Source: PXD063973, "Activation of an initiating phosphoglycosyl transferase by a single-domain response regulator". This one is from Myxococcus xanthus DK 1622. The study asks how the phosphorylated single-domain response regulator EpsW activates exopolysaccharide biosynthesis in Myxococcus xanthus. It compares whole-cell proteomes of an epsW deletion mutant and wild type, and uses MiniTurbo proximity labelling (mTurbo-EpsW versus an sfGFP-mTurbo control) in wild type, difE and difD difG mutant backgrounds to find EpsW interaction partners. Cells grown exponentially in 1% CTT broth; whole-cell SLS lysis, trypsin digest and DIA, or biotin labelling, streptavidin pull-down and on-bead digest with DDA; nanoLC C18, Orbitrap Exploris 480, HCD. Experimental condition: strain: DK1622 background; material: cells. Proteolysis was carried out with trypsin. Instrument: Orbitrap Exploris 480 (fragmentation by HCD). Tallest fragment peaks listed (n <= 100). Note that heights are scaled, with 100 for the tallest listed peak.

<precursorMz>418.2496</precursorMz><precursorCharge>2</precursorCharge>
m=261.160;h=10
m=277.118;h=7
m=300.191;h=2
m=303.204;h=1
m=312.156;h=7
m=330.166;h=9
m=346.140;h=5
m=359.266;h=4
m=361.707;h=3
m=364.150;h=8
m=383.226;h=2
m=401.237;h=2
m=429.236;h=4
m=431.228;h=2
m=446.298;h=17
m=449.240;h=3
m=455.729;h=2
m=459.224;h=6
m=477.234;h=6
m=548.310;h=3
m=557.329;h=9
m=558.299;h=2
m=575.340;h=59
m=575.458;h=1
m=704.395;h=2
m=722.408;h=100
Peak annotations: 359.27 y3 | 446.30 y4 | 575.34 y5 | 722.41 y6 | 361.71 y6 2+ | 261.16 b2 | 477.23 b4 | 557.33 y5-H2O | 704.40 y6-H2O | 459.22 b4-H2O | 449.24 a4 | 277.12 internal FE | 300.19 internal SLV | 312.16 internal ESL-H2O | 330.17 internal ESL | 346.14 internal FES-H2O | 364.15 internal FES | 429.24 internal ESLV
Plausible peptides:
#1 IFESLVK (98%)
Chemical formula: C40H66N8O11
Theoretical neutral mass: 834.4851 Da
Precursor error: -0.5 ppm
Backbone bonds with an ion: 4 of 6
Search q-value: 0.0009
Species: Myxococcus xanthus